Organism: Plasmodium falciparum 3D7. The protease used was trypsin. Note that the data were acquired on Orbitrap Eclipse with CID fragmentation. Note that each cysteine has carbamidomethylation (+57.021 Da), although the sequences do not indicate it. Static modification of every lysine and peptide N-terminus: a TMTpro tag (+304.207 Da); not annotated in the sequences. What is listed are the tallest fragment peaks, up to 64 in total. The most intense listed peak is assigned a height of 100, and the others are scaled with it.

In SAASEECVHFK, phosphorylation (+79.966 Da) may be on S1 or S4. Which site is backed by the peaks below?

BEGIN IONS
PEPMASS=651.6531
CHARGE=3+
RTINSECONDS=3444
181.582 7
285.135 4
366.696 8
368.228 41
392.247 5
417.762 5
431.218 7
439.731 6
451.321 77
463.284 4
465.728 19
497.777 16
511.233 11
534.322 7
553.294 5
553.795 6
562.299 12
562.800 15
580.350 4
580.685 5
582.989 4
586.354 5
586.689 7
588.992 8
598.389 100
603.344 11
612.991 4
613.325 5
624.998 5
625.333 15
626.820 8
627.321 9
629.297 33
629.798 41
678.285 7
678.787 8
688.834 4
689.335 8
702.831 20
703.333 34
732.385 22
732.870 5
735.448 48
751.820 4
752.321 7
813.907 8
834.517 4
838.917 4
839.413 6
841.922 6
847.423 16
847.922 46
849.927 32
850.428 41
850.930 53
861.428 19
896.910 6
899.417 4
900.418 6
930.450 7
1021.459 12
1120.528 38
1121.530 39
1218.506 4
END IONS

site: S4 | peptide: SAAS[+79.9663]EECVHFK. A fit to b1+ at 392.247, b2+ at 463.284 and b3+ at 534.322 is obtained with S4 and not with S1.

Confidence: very high
Explained peaks:
int(HF)	285.14
y3++	368.23
b1+	392.25
y4++	417.76
y1+	451.32
b2+	463.28
y5++	497.78
b3+	534.32
y6-H2O++	553.29
y6-H2O++ isotope	553.80
y6++	562.30
y6++ isotope	562.80
y2+	598.39
b4-H3PO4+	603.34
y7++	626.82
y7++ isotope	627.32
b9-H3PO4++	629.30
b9-H3PO4++ isotope	629.80
b9++	678.29
b9++ isotope	678.79
b10-H3PO4++	702.83
b10-H3PO4++ isotope	703.33
b5-H3PO4+	732.39
y3+	735.45
b10++	751.82
b10++ isotope	752.32
y4+	834.52
b6-H3PO4+	861.43
b7-H3PO4+	1021.46
b8-H3PO4+	1120.53
b8-H3PO4+ isotope	1121.53
b8+	1218.51